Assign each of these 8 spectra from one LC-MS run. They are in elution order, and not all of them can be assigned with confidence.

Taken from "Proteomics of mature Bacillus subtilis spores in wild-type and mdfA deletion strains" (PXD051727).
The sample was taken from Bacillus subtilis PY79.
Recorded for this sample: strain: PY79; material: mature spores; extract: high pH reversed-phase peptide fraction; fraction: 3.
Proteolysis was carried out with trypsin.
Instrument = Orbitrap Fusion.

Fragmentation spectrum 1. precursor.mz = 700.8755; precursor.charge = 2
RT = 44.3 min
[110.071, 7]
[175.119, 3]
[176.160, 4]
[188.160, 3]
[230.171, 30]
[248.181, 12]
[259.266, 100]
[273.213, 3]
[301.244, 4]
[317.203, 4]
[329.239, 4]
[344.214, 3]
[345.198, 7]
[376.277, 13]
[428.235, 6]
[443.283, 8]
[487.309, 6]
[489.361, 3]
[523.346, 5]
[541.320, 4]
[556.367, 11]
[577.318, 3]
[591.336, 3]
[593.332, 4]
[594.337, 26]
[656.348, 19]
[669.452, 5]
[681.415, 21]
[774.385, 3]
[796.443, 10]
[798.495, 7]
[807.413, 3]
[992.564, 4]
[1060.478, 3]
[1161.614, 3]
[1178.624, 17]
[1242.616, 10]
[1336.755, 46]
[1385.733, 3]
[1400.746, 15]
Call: [TMT6plex]-DM[Oxidation]IN[Deamidated]GTFK[TMT6plex], 80%
Neutral mass: 1399.736 Da
Assigned peaks:
[110.071, 7] ?
[175.119, 3] ?
[176.160, 4] ?
[188.160, 3] ?
[230.171, 30] tag ion
[248.181, 12] ?
[259.266, 100] ?
[273.213, 3] ?
[301.244, 4] ?
[317.203, 4] a_1
[329.239, 4] ?
[344.214, 3] ?
[345.198, 7] b_1
[376.277, 13] y_1
[428.235, 6] b_2-CH4SO
[443.283, 8] ?
[487.309, 6] ?
[489.361, 3] ?
[523.346, 5] y_2
[541.320, 4] b_3-CH4SO
[556.367, 11] ?
[577.318, 3] a_3
[591.336, 3] ?
[593.332, 4] ?
[594.337, 26] ?
[656.348, 19] b_4-CH4SO
[669.452, 5] ?
[681.415, 21] y_4
[774.385, 3] ?
[796.443, 10] y_5
[798.495, 7] ?
[807.413, 3] ?
[992.564, 4] y_7-CH4SO
[1060.478, 3] ?
[1161.614, 3] ?
[1178.624, 17] ?
[1242.616, 10] ?
[1336.755, 46] ?
[1385.733, 3] ?
[1400.746, 15] parent

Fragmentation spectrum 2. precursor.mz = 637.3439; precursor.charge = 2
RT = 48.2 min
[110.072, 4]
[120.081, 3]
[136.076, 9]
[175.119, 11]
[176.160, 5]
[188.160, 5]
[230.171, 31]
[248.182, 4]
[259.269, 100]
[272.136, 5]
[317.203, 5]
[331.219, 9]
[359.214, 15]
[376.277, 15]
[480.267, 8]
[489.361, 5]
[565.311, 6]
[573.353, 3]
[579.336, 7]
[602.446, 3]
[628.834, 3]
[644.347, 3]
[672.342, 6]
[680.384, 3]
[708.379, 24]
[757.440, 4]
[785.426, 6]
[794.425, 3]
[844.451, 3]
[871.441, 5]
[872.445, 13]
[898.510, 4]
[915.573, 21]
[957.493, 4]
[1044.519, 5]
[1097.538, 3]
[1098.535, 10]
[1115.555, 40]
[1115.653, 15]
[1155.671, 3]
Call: [TMT6plex]-SYVEYLNR selected as M+1, 99%
PTMs: a TMT 6/10/11-plex tag on the N-terminus
Chemical formula: C55[13C]4H90N13[15N]O17
Matched intensity: 29%
Bonds covered: 6 of 7
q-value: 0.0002
Neutral mass: 1272.673 Da (M+1 peak)
Assigned peaks:
[110.072, 4] ?
[120.081, 3] ?
[136.076, 9] imm Y
[175.119, 11] y_1
[176.160, 5] ?
[188.160, 5] ?
[230.171, 31] tag ion
[248.182, 4] ?
[259.269, 100] ?
[272.136, 5] y_2-NH3
[317.203, 5] b_1
[331.219, 9] ?
[359.214, 15] ?
[376.277, 15] ?
[480.267, 8] b_2
[489.361, 5] ?
[565.311, 6] y_4
[573.353, 3] ?
[579.336, 7] b_3
[602.446, 3] ?
[628.834, 3] ?
[644.347, 3] ?
[672.342, 6] ?
[680.384, 3] a_4
[708.379, 24] b_4
[757.440, 4] ?
[785.426, 6] ?
[794.425, 3] ?
[844.451, 3] ?
[871.441, 5] b_5
[872.445, 13] b_5 isotope
[898.510, 4] ?
[915.573, 21] ?
[957.493, 4] ?
[1044.519, 5] ?
[1097.538, 3] ?
[1098.535, 10] ?
[1115.555, 40] ?
[1115.653, 15] ?
[1155.671, 3] ?

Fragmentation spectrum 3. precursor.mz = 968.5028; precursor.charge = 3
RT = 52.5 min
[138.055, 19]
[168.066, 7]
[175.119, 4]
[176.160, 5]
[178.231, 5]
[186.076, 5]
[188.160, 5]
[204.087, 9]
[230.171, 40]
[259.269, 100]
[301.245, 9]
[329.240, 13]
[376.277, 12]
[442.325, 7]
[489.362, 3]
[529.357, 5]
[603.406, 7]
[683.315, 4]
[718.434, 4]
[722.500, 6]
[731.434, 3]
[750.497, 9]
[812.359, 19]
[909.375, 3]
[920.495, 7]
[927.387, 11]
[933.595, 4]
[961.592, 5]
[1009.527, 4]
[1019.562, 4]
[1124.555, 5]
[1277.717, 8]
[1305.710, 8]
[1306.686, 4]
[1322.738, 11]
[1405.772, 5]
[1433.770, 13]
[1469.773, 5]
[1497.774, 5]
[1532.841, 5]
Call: [TMT6plex]-YK[TMT6plex]PNM[Oxidation]TC[Carbamidomethyl]QVTGEVSDDNLK[TMT6plex] selected as M+1, 99%
PTMs: a TMT 6/10/11-plex tag on the N-terminus, a TMT 6/10/11-plex tag on K2, oxidation on M5, carbamidomethylation on C7 and a TMT 6/10/11-plex tag on K19
Chemical formula: C115[13C]12H207N28[15N]3O41S2
Matched intensity: 35%
Bonds covered: 10 of 18
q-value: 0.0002
Neutral mass: 2902.487 Da (M+1 peak)
Assigned peaks:
[138.055, 19] ?
[168.066, 7] ?
[175.119, 4] ?
[176.160, 5] ?
[178.231, 5] ?
[186.076, 5] ?
[188.160, 5] ?
[204.087, 9] ?
[230.171, 40] tag ion
[259.269, 100] ?
[301.245, 9] ?
[329.240, 13] ?
[376.277, 12] y_1
[442.325, 7] ?
[489.362, 3] y_2
[529.357, 5] ?
[603.406, 7] y_3
[683.315, 4] ?
[718.434, 4] y_4
[722.500, 6] a_2
[731.434, 3] ?
[750.497, 9] b_2
[812.359, 19] ?
[909.375, 3] ?
[920.495, 7] y_6
[927.387, 11] ?
[933.595, 4] a_4
[961.592, 5] b_4
[1009.527, 4] ?
[1019.562, 4] y_7
[1124.555, 5] ?
[1277.717, 8] ?
[1305.710, 8] b_7-CH4SO
[1306.686, 4] y_10
[1322.738, 11] ?
[1405.772, 5] ?
[1433.770, 13] b_8-CH4SO
[1469.773, 5] a_8
[1497.774, 5] b_8
[1532.841, 5] b_9-CH4SO

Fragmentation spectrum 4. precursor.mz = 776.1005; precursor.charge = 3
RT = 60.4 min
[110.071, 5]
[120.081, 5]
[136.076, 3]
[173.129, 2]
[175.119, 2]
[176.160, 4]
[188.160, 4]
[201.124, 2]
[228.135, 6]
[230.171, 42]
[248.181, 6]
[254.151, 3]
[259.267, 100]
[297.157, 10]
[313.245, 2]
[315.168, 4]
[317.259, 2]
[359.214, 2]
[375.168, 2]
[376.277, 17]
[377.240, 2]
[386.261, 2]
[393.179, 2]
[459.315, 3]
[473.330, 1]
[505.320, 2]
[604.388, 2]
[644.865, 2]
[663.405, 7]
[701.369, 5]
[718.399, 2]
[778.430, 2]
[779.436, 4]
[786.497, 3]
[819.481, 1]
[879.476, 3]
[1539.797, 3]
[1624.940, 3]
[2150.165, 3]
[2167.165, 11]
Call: [TMT6plex]-ENLDK[TMT6plex]ETFASQVEK[TMT6plex] selected as M+1, 90%
PTMs: a TMT 6/10/11-plex tag on the N-terminus, a TMT 6/10/11-plex tag on K5 and a TMT 6/10/11-plex tag on K14
Chemical formula: C94[13C]12H172N21[15N]3O33
Matched intensity: 29%
Bonds covered: 8 of 13
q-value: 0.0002
Neutral mass: 2325.280 Da (M+1 peak)
Assigned peaks:
[110.071, 5] ?
[120.081, 5] imm F
[136.076, 3] ?
[173.129, 2] ?
[175.119, 2] ?
[176.160, 4] ?
[188.160, 4] ?
[201.124, 2] ?
[228.135, 6] ?
[230.171, 42] tag ion
[248.181, 6] ?
[254.151, 3] ?
[259.267, 100] ?
[297.157, 10] ?
[313.245, 2] ?
[315.168, 4] ?
[317.259, 2] ?
[359.214, 2] b_1
[375.168, 2] ?
[376.277, 17] y_1
[377.240, 2] ?
[386.261, 2] ?
[393.179, 2] ?
[459.315, 3] ?
[473.330, 1] ?
[505.320, 2] y_2
[604.388, 2] y_3
[644.865, 2] b_7^2+
[663.405, 7] ?
[701.369, 5] b_4
[718.399, 2] b_8^2+
[778.430, 2] ?
[779.436, 4] ?
[786.497, 3] ?
[819.481, 1] y_5
[879.476, 3] ?
[1539.797, 3] ?
[1624.940, 3] y_10
[2150.165, 3] ?
[2167.165, 11] ?

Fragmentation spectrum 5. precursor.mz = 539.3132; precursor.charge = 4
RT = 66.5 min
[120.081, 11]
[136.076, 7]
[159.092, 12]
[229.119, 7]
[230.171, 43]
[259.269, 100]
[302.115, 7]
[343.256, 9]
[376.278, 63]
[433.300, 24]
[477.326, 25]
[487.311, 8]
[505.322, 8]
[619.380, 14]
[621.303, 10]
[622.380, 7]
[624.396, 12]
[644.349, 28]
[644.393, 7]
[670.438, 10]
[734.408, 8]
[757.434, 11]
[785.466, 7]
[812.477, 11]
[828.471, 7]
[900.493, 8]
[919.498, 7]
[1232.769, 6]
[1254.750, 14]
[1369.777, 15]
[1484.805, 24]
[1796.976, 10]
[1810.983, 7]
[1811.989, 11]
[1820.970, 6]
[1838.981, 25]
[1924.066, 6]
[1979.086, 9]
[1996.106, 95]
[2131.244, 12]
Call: [TMT6plex]-ILVDDDEELK[TMT6plex]QK[TMT6plex], carrying a sodium ion in place of a proton (+21.982 Da) at an undetermined site, 40%
Neutral mass: 2153.224 Da
Assigned peaks:
[120.081, 11] ?
[136.076, 7] ?
[159.092, 12] ?
[229.119, 7] ?
[230.171, 43] tag ion
[259.269, 100] ?
[302.115, 7] ?
[343.256, 9] b_1
[376.278, 63] y_1
[433.300, 24] ?
[477.326, 25] ?
[487.311, 8] y_2-NH3
[505.322, 8] ?
[619.380, 14] ?
[621.303, 10] ?
[622.380, 7] internal E[Cation:Na]LK[TMT6plex]
[624.396, 12] ?
[644.349, 28] ?
[644.393, 7] ?
[670.438, 10] b_4
[734.408, 8] ?
[757.434, 11] ?
[785.466, 7] b_5
[812.477, 11] ?
[828.471, 7] ?
[900.493, 8] b_6
[919.498, 7] ?
[1232.769, 6] ?
[1254.750, 14] y_6
[1369.777, 15] y_7
[1484.805, 24] y_8
[1796.976, 10] ?
[1810.983, 7] ?
[1811.989, 11] y_11
[1820.970, 6] ?
[1838.981, 25] ?
[1924.066, 6] ?
[1979.086, 9] ?
[1996.106, 95] ?
[2131.244, 12] ?

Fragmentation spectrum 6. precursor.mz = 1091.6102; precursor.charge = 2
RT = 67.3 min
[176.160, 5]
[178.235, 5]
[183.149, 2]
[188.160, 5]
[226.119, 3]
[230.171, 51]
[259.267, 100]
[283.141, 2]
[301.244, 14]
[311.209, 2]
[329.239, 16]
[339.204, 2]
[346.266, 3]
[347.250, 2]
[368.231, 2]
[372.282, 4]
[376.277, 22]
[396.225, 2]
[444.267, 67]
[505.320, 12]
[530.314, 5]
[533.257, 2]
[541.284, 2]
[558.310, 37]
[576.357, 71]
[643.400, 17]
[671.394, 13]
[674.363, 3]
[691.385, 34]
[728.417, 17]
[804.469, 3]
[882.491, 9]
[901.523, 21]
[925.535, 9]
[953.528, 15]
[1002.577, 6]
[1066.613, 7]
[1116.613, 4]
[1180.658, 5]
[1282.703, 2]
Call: [TMT6plex]-VN[Deamidated]NIGPGAINTPIN[Deamidated]AEK[TMT6plex], 95%
PTMs: a TMT 6/10/11-plex tag on the N-terminus, deamidation on N2, deamidation on N14 and a TMT 6/10/11-plex tag on K17
Chemical formula: C90[13C]8H162N22[15N]2O31
Matched intensity: 78%
Bonds covered: 15 of 16
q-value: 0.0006
Neutral mass: 2181.206 Da
Assigned peaks:
[176.160, 5] ?
[178.235, 5] ?
[183.149, 2] ?
[188.160, 5] ?
[226.119, 3] internal PGA
[230.171, 51] tag ion
[259.267, 100] ?
[283.141, 2] internal GPGA
[301.244, 14] a_1
[311.209, 2] ?
[329.239, 16] b_1
[339.204, 2] internal PGAI
[346.266, 3] ?
[347.250, 2] ?
[368.231, 2] ?
[372.282, 4] ?
[376.277, 22] y_1
[396.225, 2] ?
[444.267, 67] b_2
[505.320, 12] y_2
[530.314, 5] a_3
[533.257, 2] ?
[541.284, 2] b_3-NH3
[558.310, 37] b_3
[576.357, 71] y_3
[643.400, 17] a_4
[671.394, 13] b_4
[674.363, 3] y_4-NH3
[691.385, 34] y_4
[728.417, 17] b_5
[804.469, 3] y_5
[882.491, 9] b_7
[901.523, 21] y_6
[925.535, 9] a_8
[953.528, 15] b_8
[1002.577, 6] y_7
[1066.613, 7] b_9
[1116.613, 4] y_8
[1180.658, 5] b_10
[1282.703, 2] ?

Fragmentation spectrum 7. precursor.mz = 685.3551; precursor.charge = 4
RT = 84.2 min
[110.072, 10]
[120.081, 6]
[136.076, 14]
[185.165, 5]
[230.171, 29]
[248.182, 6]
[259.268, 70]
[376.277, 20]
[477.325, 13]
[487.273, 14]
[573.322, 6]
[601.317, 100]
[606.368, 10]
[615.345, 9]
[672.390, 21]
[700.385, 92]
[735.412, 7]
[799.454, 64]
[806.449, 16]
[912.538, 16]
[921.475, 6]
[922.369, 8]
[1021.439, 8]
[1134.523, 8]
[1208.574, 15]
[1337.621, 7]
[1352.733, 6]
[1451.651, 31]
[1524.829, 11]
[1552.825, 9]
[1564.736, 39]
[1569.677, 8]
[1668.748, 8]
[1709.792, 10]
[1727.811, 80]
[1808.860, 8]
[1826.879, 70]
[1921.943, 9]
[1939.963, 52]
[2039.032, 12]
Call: [TMT6plex]-EGANVVIVYLNEHQDAEETK[TMT6plex] and a sodium ion in place of a proton (+21.982 Da), position not fixed by the fragments, 90%
Neutral mass: 2737.391 Da
Assigned peaks:
[110.072, 10] imm H
[120.081, 6] ?
[136.076, 14] imm Y
[185.165, 5] ?
[230.171, 29] tag ion
[248.182, 6] ?
[259.268, 70] ?
[376.277, 20] y_1
[477.325, 13] y_2
[487.273, 14] b_3
[573.322, 6] a_4
[601.317, 100] b_4
[606.368, 10] y_3
[615.345, 9] ?
[672.390, 21] a_5
[700.385, 92] b_5
[735.412, 7] y_4
[799.454, 64] b_6
[806.449, 16] y_5
[912.538, 16] b_7
[921.475, 6] y_6
[922.369, 8] ?
[1021.439, 8] ?
[1134.523, 8] ?
[1208.574, 15] ?
[1337.621, 7] y_9
[1352.733, 6] ?
[1451.651, 31] y_10
[1524.829, 11] a_12
[1552.825, 9] b_12
[1564.736, 39] y_11
[1569.677, 8] ?
[1668.748, 8] ?
[1709.792, 10] y_12-H2O
[1727.811, 80] y_12
[1808.860, 8] y_13-H2O
[1826.879, 70] y_13
[1921.943, 9] y_14-H2O
[1939.963, 52] y_14
[2039.032, 12] y_15

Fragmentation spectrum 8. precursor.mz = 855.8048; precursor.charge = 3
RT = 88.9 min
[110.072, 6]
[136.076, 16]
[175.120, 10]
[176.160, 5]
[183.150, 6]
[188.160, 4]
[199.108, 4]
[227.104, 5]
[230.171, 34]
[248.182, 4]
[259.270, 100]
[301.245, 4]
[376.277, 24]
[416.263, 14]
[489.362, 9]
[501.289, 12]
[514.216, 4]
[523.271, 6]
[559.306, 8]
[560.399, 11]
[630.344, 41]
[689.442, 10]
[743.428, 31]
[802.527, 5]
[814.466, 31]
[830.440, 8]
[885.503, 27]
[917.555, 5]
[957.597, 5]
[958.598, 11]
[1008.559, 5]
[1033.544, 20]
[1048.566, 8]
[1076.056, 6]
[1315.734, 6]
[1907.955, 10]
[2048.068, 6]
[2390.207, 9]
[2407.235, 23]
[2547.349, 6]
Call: [TMT6plex]-GGNTAIAAYVTPETADIEALK[TMT6plex] selected as M+2, 99%
PTMs: a TMT 6/10/11-plex tag on the N-terminus and a TMT 6/10/11-plex tag on K21
Chemical formula: C108[13C]8H189N25[15N]2O37
Matched intensity: 50%
Bonds covered: 13 of 20
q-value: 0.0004
Neutral mass: 2564.393 Da (M+2 peak)
Assigned peaks:
[110.072, 6] ?
[136.076, 16] imm Y
[175.120, 10] ?
[176.160, 5] ?
[183.150, 6] ?
[188.160, 4] ?
[199.108, 4] internal TP
[227.104, 5] internal PE
[230.171, 34] tag ion
[248.182, 4] ?
[259.270, 100] ?
[301.245, 4] ?
[376.277, 24] y_1
[416.263, 14] ?
[489.362, 9] y_2
[501.289, 12] ?
[514.216, 4] internal PETAD
[523.271, 6] ?
[559.306, 8] b_4
[560.399, 11] y_3
[630.344, 41] b_5
[689.442, 10] y_4
[743.428, 31] b_6
[802.527, 5] y_5
[814.466, 31] b_7
[830.440, 8] ?
[885.503, 27] b_8
[917.555, 5] y_6
[957.597, 5] ?
[958.598, 11] ?
[1008.559, 5] ?
[1033.544, 20] ?
[1048.566, 8] b_9
[1076.056, 6] ?
[1315.734, 6] y_10
[1907.955, 10] ?
[2048.068, 6] ?
[2390.207, 9] ?
[2407.235, 23] ?
[2547.349, 6] ?